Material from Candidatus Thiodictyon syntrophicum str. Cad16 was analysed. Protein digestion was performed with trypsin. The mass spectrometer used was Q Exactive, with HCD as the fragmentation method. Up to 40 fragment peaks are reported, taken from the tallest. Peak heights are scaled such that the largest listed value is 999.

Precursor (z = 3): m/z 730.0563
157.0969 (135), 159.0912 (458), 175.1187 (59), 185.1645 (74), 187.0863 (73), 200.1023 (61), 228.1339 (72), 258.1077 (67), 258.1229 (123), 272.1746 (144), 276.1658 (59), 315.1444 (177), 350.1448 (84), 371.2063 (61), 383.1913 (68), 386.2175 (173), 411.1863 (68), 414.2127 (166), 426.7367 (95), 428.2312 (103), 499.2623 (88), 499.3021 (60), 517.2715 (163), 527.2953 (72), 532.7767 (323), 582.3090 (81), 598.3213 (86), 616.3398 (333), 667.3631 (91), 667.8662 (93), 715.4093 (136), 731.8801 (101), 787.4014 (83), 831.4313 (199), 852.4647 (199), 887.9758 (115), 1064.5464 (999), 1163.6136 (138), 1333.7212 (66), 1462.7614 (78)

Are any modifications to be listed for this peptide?
No, nothing to report.

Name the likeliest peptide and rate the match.
VGAWLAQEGLVPDHVVSSPAR [near certain]

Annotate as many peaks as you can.
y1 (175.1187), y5 (517.2715), y6 (616.3398), y7 (715.4093), y8 (852.4647), y8++ (426.7367), y10 (1064.5464), y10++ (532.7767), y11 (1163.6136), y11++ (582.3090), y13 (1333.7212), y13++ (667.3631), y14 (1462.7614), y14++ (731.8801), y16++ (831.4313), y17++ (887.9758), b2 (157.0969), b3 (228.1339), b4 (414.2127), b5 (527.2953), y5-H2O (499.2623), y15-NH3++ (787.4014), a4 (386.2175), a5 (499.3021), internal-AQ (200.1023), internal-QE (258.1077), internal-AW (258.1229), internal-GAW (315.1444), internal-PDH (350.1448), internal-AWL (371.2063), internal-GAWL (428.2312), immonium W (159.0912), y13++ iso1 (667.8662)

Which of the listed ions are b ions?
b2, b3, b4 and b5.

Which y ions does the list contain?
y1, y5, y6, y7, y8, y10, y11, y13, y14, y16 and y17.

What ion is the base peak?
The ion at m/z 1064.5464 is y10, corresponding to the last 10 residues (PDHVVSSPAR), charge 1+.

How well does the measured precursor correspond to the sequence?
Calc. m/z 730.0552, error +1.6 ppm.